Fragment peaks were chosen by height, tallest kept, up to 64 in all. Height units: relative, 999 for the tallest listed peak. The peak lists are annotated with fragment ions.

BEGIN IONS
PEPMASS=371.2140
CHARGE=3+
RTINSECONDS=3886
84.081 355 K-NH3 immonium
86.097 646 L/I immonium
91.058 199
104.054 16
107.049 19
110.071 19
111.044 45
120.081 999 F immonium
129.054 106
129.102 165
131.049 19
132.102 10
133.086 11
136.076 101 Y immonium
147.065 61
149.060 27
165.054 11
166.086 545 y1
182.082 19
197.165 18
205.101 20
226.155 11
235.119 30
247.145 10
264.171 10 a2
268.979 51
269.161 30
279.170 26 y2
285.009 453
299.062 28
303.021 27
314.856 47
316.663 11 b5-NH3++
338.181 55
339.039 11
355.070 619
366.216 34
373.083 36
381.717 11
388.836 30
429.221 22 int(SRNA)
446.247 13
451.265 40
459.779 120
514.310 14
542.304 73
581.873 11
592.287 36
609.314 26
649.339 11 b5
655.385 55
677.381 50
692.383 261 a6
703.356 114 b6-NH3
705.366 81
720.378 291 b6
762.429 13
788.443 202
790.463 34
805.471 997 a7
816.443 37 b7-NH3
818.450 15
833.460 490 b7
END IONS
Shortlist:
- KYSRNALLF - 98%
PTMs: none
Calculated monoisotopic mass: 1110.6186 Da
Error: +1.4 ppm
Explained intensity: 62%
Bonds covered: 4 of 8
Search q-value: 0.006
From protein: GATOR1 complex protein NPRL2 (NPRL2, Q8WTW4)
Species: Homo sapiens
Observed mass: 1110.620 Da

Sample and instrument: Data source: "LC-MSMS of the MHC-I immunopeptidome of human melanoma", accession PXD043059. Species of origin: Homo sapiens. Sample conditions: extract: MHC class I immunoprecipitated peptides. Take into account that no protease digestion was applied to these peptides. MS instrument: orbitrap.